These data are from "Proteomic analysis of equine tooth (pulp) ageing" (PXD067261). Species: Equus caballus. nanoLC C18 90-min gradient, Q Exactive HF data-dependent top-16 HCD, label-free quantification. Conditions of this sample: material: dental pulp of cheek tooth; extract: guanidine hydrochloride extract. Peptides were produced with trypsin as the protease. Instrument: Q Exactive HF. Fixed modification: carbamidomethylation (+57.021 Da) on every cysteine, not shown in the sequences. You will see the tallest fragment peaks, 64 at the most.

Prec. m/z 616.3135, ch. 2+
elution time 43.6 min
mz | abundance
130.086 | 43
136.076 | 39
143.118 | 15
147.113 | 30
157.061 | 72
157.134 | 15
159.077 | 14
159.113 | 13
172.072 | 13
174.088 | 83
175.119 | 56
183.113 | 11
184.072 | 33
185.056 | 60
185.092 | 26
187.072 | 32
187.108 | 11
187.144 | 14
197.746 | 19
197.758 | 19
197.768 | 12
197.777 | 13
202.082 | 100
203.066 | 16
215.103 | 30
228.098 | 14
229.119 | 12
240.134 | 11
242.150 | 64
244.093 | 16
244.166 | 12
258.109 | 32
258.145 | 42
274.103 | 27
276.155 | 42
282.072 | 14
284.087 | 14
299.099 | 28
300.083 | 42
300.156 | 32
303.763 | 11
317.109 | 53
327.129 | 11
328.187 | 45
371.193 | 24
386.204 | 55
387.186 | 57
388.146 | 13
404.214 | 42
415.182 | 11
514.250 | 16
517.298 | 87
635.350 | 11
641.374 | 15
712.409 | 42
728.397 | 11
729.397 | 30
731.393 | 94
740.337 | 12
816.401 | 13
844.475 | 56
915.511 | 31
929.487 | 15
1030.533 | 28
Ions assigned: {"130.086": "y1-NH3", "147.113": "y1", "159.077": "int. DA-CO", "174.088": "a2", "184.072": "b2-H2O", "185.056": "b2-NH3", "187.072": "int. DA", "187.108": "int. DV-CO", "202.082": "b2", "203.066": "int. SD", "215.103": "int. DV", "229.119": "int. LD", "242.150": "int. LQ", "258.109": "int. QE", "258.145": "y2-H2O", "274.103": "int. SDA", "276.155": "y2", "299.099": "b3-H2O", "300.083": "b3-NH3", "300.156": "int. DAL", "317.109": "b3", "328.187": "int. LDV", "371.193": "int. LQE", "386.204": "y3-H2O", "387.186": "y3-NH3", "388.146": "b4", "404.214": "y3", "415.182": "int. DALD", "517.298": "y4", "731.393": "y6", "844.475": "y7", "915.511": "y8", "1030.533": "y9"}
Best hit: NSDALDVLQEK - 99%
Modifications: none; Chemical formula: C51H86N14O21; Theoretical neutral mass: 1230.6092 Da; Cleavages seen: 8 of 10; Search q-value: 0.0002; Source protein: Cytoskeleton associated protein 4 (CKAP4, F6VUR4); Residues: 378-388; Organism: Equus caballus; Measured neutral mass: 1230.612 Da